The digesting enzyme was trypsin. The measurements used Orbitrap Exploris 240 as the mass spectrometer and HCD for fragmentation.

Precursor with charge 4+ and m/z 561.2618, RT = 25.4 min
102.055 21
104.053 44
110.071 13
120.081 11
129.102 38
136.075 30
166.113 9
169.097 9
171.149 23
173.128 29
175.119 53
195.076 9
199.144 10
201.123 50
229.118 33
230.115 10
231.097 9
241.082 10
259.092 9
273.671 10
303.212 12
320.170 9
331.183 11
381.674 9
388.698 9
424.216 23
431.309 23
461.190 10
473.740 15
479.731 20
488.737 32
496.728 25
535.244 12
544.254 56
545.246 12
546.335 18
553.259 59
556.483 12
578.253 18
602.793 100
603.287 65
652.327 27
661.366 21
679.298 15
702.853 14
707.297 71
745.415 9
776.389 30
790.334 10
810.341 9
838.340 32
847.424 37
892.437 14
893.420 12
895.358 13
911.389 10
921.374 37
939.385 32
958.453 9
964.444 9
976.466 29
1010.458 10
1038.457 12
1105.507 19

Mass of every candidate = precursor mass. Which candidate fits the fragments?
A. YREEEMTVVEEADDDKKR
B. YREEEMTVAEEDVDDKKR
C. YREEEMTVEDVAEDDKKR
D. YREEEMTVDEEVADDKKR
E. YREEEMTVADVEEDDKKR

Option A, YREEEMTVVEEADDDKKR.

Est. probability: 99%
Fragment ions: y1 at 175.119, y2 at 303.212, y3 at 431.309, y4 at 546.335, y4^2 at 273.671, y5 at 661.366, y5^2 at 331.183, y6 at 776.389, y6^2 at 388.698, y7 at 847.424, y7^2 at 424.216, y8 at 976.466, y8^2 at 488.737, y9 at 1105.507, y9^2 at 553.259, y10^2 at 602.793, y11^2 at 652.327, y12^2 at 702.853, b2 at 320.170, b4 at 578.253, b5 at 707.297, b6 at 838.340, b7 at 939.385, b8 at 1038.457, y8-18 at 958.453, y8-18^2 at 479.731, y9-18^2 at 544.254, b7-18 at 921.374, b7-18^2 at 461.190, a5 at 679.298, a6 at 810.341, a7 at 911.389, a8 at 1010.458, internal VV-28 at 171.149, internal TV-28 at 173.128, internal VV at 199.144, internal TV at 201.123, internal VE at 229.118, internal EE-28 at 231.097, internal EE-18 at 241.082, internal EE at 259.092, immonium E at 102.055, immonium M at 104.053, immonium Y at 136.075